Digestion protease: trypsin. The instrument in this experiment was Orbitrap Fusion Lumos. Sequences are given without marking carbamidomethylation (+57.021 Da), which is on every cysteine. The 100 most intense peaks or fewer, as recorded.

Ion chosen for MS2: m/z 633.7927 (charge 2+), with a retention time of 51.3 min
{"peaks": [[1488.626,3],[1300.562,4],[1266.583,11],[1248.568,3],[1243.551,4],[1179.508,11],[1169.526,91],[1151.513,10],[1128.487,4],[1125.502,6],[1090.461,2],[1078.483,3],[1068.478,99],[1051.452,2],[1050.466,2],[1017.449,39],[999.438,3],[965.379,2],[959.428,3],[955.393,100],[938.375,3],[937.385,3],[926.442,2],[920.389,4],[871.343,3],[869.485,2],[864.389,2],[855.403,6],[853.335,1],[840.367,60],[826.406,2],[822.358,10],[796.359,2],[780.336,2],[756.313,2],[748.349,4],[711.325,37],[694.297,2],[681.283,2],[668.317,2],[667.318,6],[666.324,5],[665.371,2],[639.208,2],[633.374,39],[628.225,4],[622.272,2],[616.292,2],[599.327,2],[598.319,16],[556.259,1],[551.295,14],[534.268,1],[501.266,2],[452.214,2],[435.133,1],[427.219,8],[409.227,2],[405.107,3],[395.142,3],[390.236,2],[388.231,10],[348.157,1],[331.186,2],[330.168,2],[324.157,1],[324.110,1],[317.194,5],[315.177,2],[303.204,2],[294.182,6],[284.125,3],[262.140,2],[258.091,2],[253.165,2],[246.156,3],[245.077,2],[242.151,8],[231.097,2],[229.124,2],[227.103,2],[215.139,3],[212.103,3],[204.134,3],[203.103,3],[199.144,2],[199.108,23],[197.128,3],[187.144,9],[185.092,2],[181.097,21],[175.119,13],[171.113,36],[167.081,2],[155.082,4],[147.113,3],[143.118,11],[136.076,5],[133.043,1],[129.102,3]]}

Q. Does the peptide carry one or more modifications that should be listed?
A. No, none to report.

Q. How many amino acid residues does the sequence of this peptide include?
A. It contains 11 residues.

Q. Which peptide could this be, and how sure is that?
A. {"PTLDECYAAAR": 0.99}

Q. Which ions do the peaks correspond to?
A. imm C(cam) (133.043), imm Y (136.076), a2 (171.113), y1 (175.119), b2-H2O (181.097), internal TL-CO (187.144), internal TL-H2O (197.128), b2 (199.108), internal TL (215.139), internal DE (245.077), y2 (246.156), b3-H2O (294.182), y3 (317.194), internal TLD (330.168), y4 (388.231), internal CYA (395.142), internal DEC (405.107), b4 (427.219), y5-NH3 (534.268), y5 (551.295), b5 (556.259), y6-NH3 (694.297), y6 (711.325), y7-H2O (822.358), y7 (840.367), y8-H2O (937.385), y8-NH3 (938.375), y8 (955.393), y9-H2O (1050.466), y9-NH3 (1051.452), y9 (1068.478), y10-H2O (1151.513), y10 (1169.526), p (1266.583)